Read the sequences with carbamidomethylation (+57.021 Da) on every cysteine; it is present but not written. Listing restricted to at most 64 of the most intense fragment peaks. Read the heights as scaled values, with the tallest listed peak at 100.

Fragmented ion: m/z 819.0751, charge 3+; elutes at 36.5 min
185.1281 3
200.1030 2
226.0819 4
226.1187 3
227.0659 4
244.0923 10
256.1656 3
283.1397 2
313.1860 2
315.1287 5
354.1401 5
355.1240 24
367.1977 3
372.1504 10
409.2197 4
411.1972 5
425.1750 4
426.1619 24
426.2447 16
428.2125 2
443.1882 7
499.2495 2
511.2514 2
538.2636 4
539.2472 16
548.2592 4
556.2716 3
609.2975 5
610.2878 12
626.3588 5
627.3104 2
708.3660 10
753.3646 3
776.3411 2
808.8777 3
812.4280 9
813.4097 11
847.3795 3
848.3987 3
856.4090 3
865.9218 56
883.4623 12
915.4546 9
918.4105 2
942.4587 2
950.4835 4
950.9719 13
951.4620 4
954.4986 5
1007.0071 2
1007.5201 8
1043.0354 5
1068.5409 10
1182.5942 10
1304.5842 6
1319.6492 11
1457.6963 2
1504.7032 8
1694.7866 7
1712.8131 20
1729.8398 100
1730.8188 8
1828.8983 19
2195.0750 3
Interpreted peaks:
185.1281: int AL
200.1030: int QA
226.0819: b2-H2O
226.1187: int PQ
227.0659: b2-NH3
244.0923: b2
256.1656: int ALA
283.1397: int PQG
313.1860: int QAL
315.1287: int DQA
354.1401: b3-H2O
355.1240: b3-NH3
372.1504: b3
409.2197: y4-NH3
411.1972: int PQGQ
425.1750: b4-H2O
426.1619: b4-NH3
426.2447: y4
428.2125: int DQAL
443.1882: b4
538.2636: b5-H2O
539.2472: b5-NH3
548.2592: int PQGQH
556.2716: b5
609.2975: b6-H2O
610.2878: b6-NH3
626.3588: y6
627.3104: b6
708.3660: b7-H2O
812.4280: y8
813.4097: precursor-NH3+++
856.4090: y17-H2O++
883.4623: y9
950.4835: y19++
954.4986: y10
1007.0071: y20++
1068.5409: y11
1182.5942: y12
1319.6492: y13
1504.7032: y15
1712.8131: y17-NH3
1729.8398: y17
1828.8983: y18
2195.0750: y22-NH3
Best hit: QDQALAVPQGQHNNAAGESLPGPR, 99%
Elemental formula: C102H163N35O36
Calculated monoisotopic mass: 2454.2000 Da
Matched intensity: 75%
From protein: PPM-type phosphatase domain-containing protein (SMACR_12795, A0A8S8ZX56)
Precursor neutral mass: 2454.203 Da

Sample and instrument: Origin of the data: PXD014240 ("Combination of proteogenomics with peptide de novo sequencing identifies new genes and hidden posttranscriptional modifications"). The sample analysed here came from Sordaria macrospora. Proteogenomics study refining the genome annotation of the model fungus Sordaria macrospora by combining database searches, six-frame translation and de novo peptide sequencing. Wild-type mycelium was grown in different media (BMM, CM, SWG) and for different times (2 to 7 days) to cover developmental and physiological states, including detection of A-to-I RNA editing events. The proteins had been digested by trypsin.